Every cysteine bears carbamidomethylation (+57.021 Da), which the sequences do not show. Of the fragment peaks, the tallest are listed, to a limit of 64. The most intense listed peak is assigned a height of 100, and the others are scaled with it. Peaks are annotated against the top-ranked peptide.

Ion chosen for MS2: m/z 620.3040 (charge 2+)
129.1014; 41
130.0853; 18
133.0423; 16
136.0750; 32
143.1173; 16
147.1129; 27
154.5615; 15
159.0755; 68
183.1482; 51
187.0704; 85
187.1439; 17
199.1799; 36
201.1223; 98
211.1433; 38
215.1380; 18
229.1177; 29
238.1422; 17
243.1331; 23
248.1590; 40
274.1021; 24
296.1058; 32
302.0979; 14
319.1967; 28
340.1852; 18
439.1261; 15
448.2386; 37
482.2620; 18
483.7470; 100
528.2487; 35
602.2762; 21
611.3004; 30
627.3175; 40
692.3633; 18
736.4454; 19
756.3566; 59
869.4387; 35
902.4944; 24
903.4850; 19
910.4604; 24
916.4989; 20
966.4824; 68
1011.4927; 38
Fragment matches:
  147.1129 y1
  528.2487 y4
  627.3175 y5
  756.3566 y6
  869.4387 y7
  966.4824 y8
  483.7470 y8++
  187.0704 b2
  274.1021 b3
  129.1014 y1-H2O
  130.0853 y1-NH3
  902.4944 y8-CH4SO
  159.0755 a2
  611.3004 prec-H2O++
  183.1482 int(PL-CO)
  201.1223 int(EV-CO)
  211.1433 int(PL)
  215.1380 int(LE-CO)
  229.1177 int(EV)
  243.1331 int(LE)
  340.1852 int(PLE)
Top hit: DASPLEVSFM[Oxidation]K (fairly high, 90%)
Chemical formula: C54H86N12O19S; Calculated monoisotopic mass: 1238.5853 Da; Mass error: +6.6 ppm; Share of listed intensity explained: 65%; Source protein: Transcriptional regulator ATRX homolog (xnp-1, Q9U7E0); Residues: 708-718; Species: Caenorhabditis elegans; Neutral mass: 1238.593 Da; Order taken from the database: D1-A2, S8-M10

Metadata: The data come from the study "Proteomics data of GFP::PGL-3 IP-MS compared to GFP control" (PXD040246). The specimen is from Caenorhabditis elegans. Sample details: material: embryos; treatment: heat stress (26 °C); extract: GFP-Trap immunoprecipitation. Digestion enzyme: trypsin. The mass spectrometer used was Orbitrap Exploris 480, with HCD as the fragmentation method.